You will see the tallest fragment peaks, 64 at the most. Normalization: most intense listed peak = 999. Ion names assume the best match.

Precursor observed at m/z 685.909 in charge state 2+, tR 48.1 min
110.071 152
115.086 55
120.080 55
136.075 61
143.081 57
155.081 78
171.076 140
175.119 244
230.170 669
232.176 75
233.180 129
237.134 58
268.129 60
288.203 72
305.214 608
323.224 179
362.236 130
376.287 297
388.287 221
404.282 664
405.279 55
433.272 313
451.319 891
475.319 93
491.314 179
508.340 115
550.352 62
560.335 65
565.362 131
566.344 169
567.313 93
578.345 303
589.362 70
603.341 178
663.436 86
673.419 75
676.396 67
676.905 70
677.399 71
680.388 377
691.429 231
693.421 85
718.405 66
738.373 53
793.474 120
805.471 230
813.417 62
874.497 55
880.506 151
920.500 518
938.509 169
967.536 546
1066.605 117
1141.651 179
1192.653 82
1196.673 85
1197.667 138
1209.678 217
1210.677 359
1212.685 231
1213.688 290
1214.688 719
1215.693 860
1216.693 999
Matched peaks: 305.214 = intact tag, 376.287 = a1, 404.282 = b1, 451.319 = y1, 491.314 = b2, 550.352 = a3, 560.335 = b3-H2O, 566.344 = y2, 578.345 = b3, 663.436 = a4, 673.419 = b4-H2O, 676.905 = precursor-H2O++, 677.399 = precursor-NH3++, 680.388 = y3, 691.429 = b4, 793.474 = y4, 805.471 = b5, 880.506 = y5, 920.500 = b6, 967.536 = y6
Suggested sequence: [+304.2071]-VSSINDK[+304.2071]
Conf.: confident, 99%
Close rivals: -
Backbone bonds with an ion: 6 of 6 | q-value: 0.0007 | Protein match: Unconventional myosin-Ic (MYO1C, O00159) | Neutral mass: 1369.803 Da | Order not fixed by the main ion series: none

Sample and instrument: The sample was prepared from Homo sapiens. Enzyme: trypsin. Spectra were recorded on Orbitrap Exploris 480 using HCD fragmentation.